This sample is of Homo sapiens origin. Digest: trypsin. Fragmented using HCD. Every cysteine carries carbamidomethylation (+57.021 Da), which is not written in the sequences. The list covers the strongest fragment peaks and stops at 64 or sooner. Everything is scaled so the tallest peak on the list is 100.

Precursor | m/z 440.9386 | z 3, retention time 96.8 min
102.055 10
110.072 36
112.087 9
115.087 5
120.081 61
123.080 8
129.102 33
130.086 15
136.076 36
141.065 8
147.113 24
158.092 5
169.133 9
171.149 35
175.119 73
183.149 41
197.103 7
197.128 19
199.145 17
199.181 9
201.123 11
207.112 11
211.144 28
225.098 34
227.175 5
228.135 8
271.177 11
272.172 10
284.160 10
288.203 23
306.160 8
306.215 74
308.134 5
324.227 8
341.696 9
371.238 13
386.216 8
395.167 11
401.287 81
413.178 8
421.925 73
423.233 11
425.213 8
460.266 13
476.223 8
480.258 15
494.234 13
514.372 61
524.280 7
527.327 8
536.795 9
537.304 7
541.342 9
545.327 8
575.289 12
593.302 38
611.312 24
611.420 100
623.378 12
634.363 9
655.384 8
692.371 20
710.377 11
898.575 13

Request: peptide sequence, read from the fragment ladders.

The 3+ precursor ion, m/z 440.9386, has neutral mass 1319.794 Da.

From a start of water plus a proton (19.018), the y ions read from the C-terminal end:
y1 175.119: +156.101 = R
y2 288.203: +113.084 = L/I
y3 401.287: +113.084 = L/I
y4 514.372: +113.085 = L/I
y5 611.420: +97.048 = P
y 898.575: +287.155 = a gap (could be M + R, in either order)
From the final y ion to the full peptide (MH+): 422.23 = a gap, not read here

b ions read from the N-terminal end; the starting point is a proton (1.007):
b2 199.145: +198.138 = perhaps V + V
b4 423.233: +224.088 = a gap (could be H + S, in either order)
b5 524.280: +101.047 = T
b6 611.312: +87.032 = S
b7 710.377: +99.065 = V

The steps fix [gap 198.138][gap 224.088]TSVPLLLR, where a mass stands for residues that they leave open. L stands for leucine or isoleucine, which have the same mass.

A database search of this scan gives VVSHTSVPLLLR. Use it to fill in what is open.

198.138 = VV (calculated 198.137)
224.088 = SH (calculated 224.091)
The peptide's calculated mass is 1319.793 Da.

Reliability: near certain, 99%
Labelled peaks: Imm-H 110.072 | Imm-R-17 112.087 | y1-17 158.092 | int. VP-28 169.133 | a2 171.149 | y1 175.119 | int. PL-28 183.149 | int. SH-28 197.103 | int. VP 197.128 | b2 199.145 | int. LL-28 199.181 | int. PL 211.144 | int. SH 225.098 | int. LL 227.175 | y2-17 271.177 | int. SVP 284.160 | y2 288.203 | b6(2+) 306.160 | y5(2+) 306.215 | int. PLL 324.227 | y3 401.287 | int. SHTS 413.178 | b4 423.233 | int. VSHT 425.213 | y4 514.372 | b5 524.280 | b6-18 593.302 | b6 611.312 | y5 611.420 | b7-18 692.371 | b7 710.377 | y8 898.575